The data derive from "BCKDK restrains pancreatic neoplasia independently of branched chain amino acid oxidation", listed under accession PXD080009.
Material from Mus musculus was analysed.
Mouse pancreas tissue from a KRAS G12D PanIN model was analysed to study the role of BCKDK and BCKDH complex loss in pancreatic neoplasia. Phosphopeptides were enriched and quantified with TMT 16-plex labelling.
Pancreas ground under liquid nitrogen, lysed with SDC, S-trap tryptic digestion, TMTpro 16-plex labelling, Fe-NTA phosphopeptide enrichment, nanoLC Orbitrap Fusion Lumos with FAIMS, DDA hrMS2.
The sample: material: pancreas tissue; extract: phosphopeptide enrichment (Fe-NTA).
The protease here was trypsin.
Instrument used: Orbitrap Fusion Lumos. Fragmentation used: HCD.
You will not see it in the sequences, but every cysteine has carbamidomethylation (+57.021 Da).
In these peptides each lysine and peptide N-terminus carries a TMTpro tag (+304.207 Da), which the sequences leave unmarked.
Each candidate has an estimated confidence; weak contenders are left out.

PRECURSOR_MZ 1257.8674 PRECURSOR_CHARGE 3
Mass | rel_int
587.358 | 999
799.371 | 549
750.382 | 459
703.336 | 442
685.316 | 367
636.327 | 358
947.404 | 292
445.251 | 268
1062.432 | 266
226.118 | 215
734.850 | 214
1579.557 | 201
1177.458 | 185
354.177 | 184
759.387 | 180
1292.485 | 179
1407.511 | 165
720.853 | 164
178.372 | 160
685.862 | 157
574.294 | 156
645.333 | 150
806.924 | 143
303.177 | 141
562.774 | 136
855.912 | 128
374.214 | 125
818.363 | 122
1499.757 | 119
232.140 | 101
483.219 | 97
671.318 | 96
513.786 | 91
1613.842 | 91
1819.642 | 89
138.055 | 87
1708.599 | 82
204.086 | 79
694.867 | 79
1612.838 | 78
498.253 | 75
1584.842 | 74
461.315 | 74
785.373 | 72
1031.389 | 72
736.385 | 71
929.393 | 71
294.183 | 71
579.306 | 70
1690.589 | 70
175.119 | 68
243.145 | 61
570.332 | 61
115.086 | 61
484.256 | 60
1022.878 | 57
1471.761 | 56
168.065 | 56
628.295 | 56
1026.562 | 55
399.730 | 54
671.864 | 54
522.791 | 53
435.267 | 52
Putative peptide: RGS(ph)PGGVEMNVELPQQEGDDDDDEDEEAAAGR (confidence 0.99)
Modified residues: phosphorylation on S3 | Monoisotopic mass: 3770.5812 Da | Matched intensity: 82% | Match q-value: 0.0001 | Organism: Mus musculus | Observed mass: 3770.580 Da
Fragment ions:
587.358: b3-H3PO4
799.371: b12++
750.382: b12-H3PO4++
703.336: y7
685.316: b10++
636.327: b10-H3PO4++
947.404: y9
445.251: y5
1062.432: y10
226.118: internal-PQ
734.850: b11++
1579.557: y15
1177.458: y11
354.177: internal-PQQ
1292.485: y12
1407.511: y13
685.862: b11-H3PO4++
574.294: y6
806.924: b13-H3PO4++
303.177: y3
562.774: b8++
855.912: b13++
374.214: y4
818.363: y8
1499.757: b12-H3PO4
232.140: y2
483.219: internal-PQQE
513.786: b8-H3PO4++
1613.842: b13-H3PO4 13C
1819.642: y17-NH3
1708.599: y16
1612.838: b13-H3PO4
498.253: b7++
461.315: b1
1031.389: y19++
929.393: y9-H2O
294.183: b3-H3PO4++
579.306: b9-H3PO4++
1690.589: y16-H2O
175.119: y1
1022.878: y19-NH3++
628.295: b9++
1026.562: b8-H3PO4
399.730: b6-H3PO4++